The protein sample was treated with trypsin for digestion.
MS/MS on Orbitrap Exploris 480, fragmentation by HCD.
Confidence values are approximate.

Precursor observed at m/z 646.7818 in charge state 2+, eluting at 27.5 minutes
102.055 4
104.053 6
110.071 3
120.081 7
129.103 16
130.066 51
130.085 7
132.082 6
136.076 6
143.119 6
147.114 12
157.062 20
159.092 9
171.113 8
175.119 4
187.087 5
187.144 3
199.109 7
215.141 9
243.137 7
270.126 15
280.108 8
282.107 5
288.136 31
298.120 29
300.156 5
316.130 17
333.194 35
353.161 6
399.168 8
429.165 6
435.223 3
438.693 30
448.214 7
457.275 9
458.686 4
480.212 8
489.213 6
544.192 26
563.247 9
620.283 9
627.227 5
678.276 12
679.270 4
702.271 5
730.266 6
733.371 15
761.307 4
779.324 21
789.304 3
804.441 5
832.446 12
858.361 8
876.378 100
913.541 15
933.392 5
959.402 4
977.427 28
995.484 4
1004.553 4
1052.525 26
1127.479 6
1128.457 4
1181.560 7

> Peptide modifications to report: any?
No.

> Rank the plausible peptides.
EWTPTDDDWK
Certainty: near certain, 99%

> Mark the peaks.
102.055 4 a1
104.053 6 ?
110.071 3 ?
120.081 7 ?
129.103 16 y1-H2O
130.066 51 ?
130.085 7 y1-NH3
132.082 6 ?
136.076 6 ?
143.119 6 ?
147.114 12 y1
157.062 20 ?
159.092 9 imm W
171.113 8 int TP-CO
175.119 4 ?
187.087 5 ?
187.144 3 ?
199.109 7 int TP
215.141 9 ?
243.137 7 ?
270.126 15 ?
280.108 8 ?
282.107 5 ?
288.136 31 a2
298.120 29 b2-H2O
300.156 5 int TPT
316.130 17 b2
333.194 35 y2
353.161 6 ?
399.168 8 b3-H2O
429.165 6 int PTDD
435.223 3 ?
438.693 30 y7 2+
448.214 7 ?
457.275 9 ?
458.686 4 ?
480.212 8 y8-H2O 2+
489.213 6 y8 2+
544.192 26 int PTDDD
563.247 9 y4
620.283 9 ?
627.227 5 ?
678.276 12 y5
679.270 4 ?
702.271 5 ?
730.266 6 ?
733.371 15 ?
761.307 4 y6-H2O
779.324 21 y6
789.304 3 ?
804.441 5 ?
832.446 12 ?
858.361 8 y7-H2O
876.378 100 y7
913.541 15 ?
933.392 5 ?
959.402 4 ?
977.427 28 y8
995.484 4 ?
1004.553 4 ?
1052.525 26 ?
1127.479 6 ?
1128.457 4 ?
1181.560 7 ?

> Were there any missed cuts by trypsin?
Zero.

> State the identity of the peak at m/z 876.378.
The signal at m/z 876.378 corresponds to y7, namely the last 7 residues (PTDDDWK), charge 1+.

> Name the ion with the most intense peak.
The ion y7 accounts for m/z 876.378: the last 7 residues (PTDDDWK), charge 1+.

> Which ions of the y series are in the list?
y1, y2, y4, y5, y6, y7 and y8.